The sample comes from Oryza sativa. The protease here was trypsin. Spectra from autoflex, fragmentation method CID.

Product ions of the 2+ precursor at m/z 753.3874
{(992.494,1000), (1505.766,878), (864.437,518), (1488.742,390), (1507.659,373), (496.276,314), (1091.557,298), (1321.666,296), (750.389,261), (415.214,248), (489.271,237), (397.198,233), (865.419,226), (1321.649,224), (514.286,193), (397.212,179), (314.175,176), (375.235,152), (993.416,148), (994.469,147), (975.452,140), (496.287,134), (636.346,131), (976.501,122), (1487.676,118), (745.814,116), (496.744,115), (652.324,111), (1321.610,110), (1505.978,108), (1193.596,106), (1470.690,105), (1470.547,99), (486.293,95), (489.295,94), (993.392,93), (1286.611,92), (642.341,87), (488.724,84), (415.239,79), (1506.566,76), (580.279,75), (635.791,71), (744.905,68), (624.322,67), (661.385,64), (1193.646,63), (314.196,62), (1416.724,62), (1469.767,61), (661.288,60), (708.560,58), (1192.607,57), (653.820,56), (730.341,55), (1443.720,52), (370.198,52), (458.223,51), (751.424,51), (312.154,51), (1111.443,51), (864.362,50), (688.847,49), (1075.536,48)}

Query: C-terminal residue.
Arginine (R)

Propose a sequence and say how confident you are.
1. AIETVQNNFNTVR, probability 0.99

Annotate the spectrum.
- b3, 314.175
- y3, 375.235
- b4-H2O, 397.212
- b4, 415.214
- internal ETVQ, 458.223
- a5, 486.293
- y4, 489.271
- b5-H2O, 496.276
- y8++, 496.744
- b5, 514.286
- y5, 636.346
- b6, 642.341
- y11-H2O++, 652.324
- y6, 750.389
- y7, 864.437
- y8-NH3, 975.452
- y8, 992.494
- y9, 1091.557
- y10, 1192.607
- y11, 1321.649
- y12-H2O, 1416.724
- parent, 1505.766

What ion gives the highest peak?
The peak at m/z 992.494 belongs to y8, i.e. the last 8 residues (QNNFNTVR), charge 1+.

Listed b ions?
b3, b4, b5 and b6.